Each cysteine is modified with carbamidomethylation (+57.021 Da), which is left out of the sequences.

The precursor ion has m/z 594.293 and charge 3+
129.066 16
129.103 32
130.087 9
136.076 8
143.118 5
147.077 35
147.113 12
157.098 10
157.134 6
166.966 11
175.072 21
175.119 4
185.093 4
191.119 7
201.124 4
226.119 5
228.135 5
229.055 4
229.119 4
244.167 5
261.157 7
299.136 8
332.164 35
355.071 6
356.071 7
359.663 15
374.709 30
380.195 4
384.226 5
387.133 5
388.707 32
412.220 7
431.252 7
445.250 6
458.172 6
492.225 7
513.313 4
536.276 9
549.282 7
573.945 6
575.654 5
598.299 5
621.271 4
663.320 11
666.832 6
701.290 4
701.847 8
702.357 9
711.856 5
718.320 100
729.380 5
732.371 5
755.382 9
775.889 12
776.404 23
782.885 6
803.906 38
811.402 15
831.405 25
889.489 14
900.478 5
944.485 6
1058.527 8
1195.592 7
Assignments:
129.103,y1-H2O
130.087,y1-NH3
147.077,a2
147.113,y1
157.098,int(SP-CO)
175.072,b2
185.093,int(SP)
228.135,int(NI)
261.157,y2
299.136,int(PSN)
359.663,y6 2+
387.133,int(PEC)
412.220,int(PSNI)
458.172,int(PECA)
492.225,y4
536.276,y14 3+
549.282,int(PSNIH)
598.299,y10 2+
621.271,y5
663.320,int(PSNIHN)
701.290,y6-NH3
711.856,y12 2+
718.320,y6
755.382,y13 2+
803.906,y14 2+
831.405,y7
944.485,y8
1058.527,y9
1195.592,y10
Candidate peptides:
1. SSPSNIHNILPECANK - near certain, 99%
Modified residues: only the fixed ones
Monoisotopic mass: 1779.8574 Da
Intensity explained: 56%
Protein match: Ras GTPase-activating-like protein IQGAP2 (Iqgap2, Q3UQ44)

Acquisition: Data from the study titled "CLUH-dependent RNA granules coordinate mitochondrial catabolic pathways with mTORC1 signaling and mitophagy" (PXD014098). The sample originates from Mus musculus. Protease used: trypsin. MS/MS on Q Exactive, fragmentation by HCD.